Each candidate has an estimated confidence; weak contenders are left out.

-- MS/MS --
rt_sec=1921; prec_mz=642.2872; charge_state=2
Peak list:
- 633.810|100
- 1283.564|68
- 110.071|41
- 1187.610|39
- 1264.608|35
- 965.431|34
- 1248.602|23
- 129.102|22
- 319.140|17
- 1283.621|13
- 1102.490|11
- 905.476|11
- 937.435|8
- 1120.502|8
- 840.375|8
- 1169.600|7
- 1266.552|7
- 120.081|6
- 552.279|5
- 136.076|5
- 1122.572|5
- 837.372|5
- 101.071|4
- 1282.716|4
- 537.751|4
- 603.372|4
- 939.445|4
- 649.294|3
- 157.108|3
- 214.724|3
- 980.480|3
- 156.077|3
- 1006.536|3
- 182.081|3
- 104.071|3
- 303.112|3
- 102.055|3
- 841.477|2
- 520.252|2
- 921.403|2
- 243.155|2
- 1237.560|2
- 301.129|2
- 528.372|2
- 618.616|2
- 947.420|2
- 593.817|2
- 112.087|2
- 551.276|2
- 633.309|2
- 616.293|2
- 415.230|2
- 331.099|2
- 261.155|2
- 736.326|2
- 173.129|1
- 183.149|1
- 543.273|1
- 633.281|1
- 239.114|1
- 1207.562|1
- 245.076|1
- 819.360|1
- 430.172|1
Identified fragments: 182.08 y1 +Y | 319.14 y2 +H | 520.25 b4 | 649.29 b5 +E | 736.33 b6 +S | 837.37 b7 +T | 965.43 b8 +Q | 1102.49 b9 +H | 301.13 y2-H2O | 430.17 y3-NH3 | 819.36 b7-H2O | 947.42 b8-H2O | 937.44 a8 | 633.28 p-H2O++ | 1283.56 p | 101.07 imm Q | 102.06 imm E | 110.07 imm H | 112.09 imm R-NH3 | 120.08 imm F | 136.08 imm Y
Candidate: RSFEESTQHY (0.99)
Modified residues: none
Monoisotopic mass: 1282.5578 Da
Share of listed intensity explained: 39%
Cleavages seen: 6 of 9
Protein match: Calcium-responsive transactivator (SS18L1, O75177)
Location: 293-302
Measured neutral mass: 1282.560 Da
Residues whose order the peaks leave open: R1-E4

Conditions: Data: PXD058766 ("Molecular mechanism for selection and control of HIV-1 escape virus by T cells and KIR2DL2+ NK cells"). Organisms in this study: Homo sapiens and Human immunodeficiency virus 1. Sample details: strain: CD4.221-C*12:02; material: B lymphoblastoid cells; treatment: HIV-1 NL4-3 PolV472A infection; genotype: virus Pol V472A mutant; time: 3 days post infection; extract: HLA class I peptides (W6/32 immunoprecipitation); fraction: odd fraction pool. Sample preparation did not include digestion with a protease. Measurements were performed with Q Exactive HF as the instrument.